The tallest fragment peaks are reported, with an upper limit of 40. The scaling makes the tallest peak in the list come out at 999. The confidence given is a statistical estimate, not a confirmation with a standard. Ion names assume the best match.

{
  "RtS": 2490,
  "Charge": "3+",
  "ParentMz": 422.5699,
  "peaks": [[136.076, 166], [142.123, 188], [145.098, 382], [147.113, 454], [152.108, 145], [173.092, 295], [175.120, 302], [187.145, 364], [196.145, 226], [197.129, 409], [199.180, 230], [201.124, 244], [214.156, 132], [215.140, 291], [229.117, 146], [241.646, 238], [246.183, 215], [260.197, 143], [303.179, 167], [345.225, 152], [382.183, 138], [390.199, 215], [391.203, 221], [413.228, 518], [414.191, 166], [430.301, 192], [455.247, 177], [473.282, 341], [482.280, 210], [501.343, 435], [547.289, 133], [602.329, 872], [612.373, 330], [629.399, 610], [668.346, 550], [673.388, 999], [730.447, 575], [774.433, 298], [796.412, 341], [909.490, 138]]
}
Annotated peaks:
175.120  y1
241.646  y4++
345.225  y3
390.199  y7-NH3++
455.247  y8++
482.280  y4
668.346  y6
796.412  y7
909.490  y8
Best candidate: KDIIQGEHLGR (secure, 99%)
PTMs: none
Molecular formula: C54H92N18O17
Calculated mass: 1264.6888 Da
Source protein: Tyrosine-protein kinase JAK1 (Jak1, P52332)

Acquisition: This one is from Mus musculus. Digest: trypsin. Spectra were acquired by HCD fragmentation; the instrument was Orbitrap Exploris 480.